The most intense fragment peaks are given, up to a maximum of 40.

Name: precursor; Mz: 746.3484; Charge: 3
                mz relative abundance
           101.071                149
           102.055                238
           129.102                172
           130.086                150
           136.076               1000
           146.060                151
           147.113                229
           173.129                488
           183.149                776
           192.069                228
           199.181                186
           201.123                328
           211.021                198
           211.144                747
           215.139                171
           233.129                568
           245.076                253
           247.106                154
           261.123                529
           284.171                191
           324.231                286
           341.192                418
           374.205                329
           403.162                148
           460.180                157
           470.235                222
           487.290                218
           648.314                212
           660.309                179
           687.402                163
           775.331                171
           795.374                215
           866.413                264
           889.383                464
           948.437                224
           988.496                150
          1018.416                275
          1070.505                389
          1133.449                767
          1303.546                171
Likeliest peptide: MAGFDPKEYQGFAFGMGVER
P(correct): 90%
Alternative assignments: none close
Mods: none; Calculated mass: 2236.0081 Da; Error: +6.8 ppm; Share of listed intensity explained: 24%; Bonds covered: 5 of 19; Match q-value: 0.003; Protein's organism: Bacillus subtilis; Order taken from the database: M1-Q10, G11-F12, G15-M16, G17-R20
Matched peaks: imm Q at 101.071, imm E at 102.055, imm Y at 136.076, y6 at 648.314, y7 at 795.374, y8 at 866.413, b16^2+ at 889.383, y10 at 1070.505

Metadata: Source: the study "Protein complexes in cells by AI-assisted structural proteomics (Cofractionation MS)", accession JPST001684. The sample originates from Bacillus subtilis subsp. subtilis str. 168. Experimental condition: strain: 168. The protease here was trypsin. Recorded on Q Exactive.